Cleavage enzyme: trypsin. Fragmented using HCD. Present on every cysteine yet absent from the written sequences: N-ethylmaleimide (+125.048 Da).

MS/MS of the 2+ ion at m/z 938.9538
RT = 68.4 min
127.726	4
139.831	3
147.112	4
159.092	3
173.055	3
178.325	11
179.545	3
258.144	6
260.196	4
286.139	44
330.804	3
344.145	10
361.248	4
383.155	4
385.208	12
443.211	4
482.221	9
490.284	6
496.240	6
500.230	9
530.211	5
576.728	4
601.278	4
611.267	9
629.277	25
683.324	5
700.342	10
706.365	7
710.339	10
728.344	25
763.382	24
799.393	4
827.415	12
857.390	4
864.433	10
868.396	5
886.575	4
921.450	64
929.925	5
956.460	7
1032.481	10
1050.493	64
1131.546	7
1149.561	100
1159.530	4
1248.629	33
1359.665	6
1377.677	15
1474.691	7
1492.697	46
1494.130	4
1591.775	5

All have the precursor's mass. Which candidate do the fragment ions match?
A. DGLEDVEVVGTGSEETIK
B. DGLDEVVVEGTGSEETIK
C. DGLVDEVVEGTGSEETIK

Option C.

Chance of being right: 99%
Peak annotations: 147.112: y1+; 173.055: b2+; 258.144: a3+; 260.196: y2+; 286.139: b3+; 344.145: internal-VDE; 361.248: y3+; 385.208: b4+; 443.211: internal-VDEV; 482.221: b5-H2O+; 490.284: y4+; 500.230: b5+; 601.278: a6+; 611.267: b6-H2O+; 629.277: b6+; 706.365: y6+; 710.339: b7-H2O+; 728.344: b7+; 763.382: y7+; 827.415: b8+; 864.433: y8+; 921.450: y9+; 956.460: b9+; 1032.481: y10-H2O+; 1050.493: y10+; 1131.546: y11-H2O+; 1149.561: y11+; 1248.629: y12+; 1359.665: y13-H2O+; 1377.677: y13+; 1474.691: y14-H2O+; 1492.697: y14+; 1591.775: y15+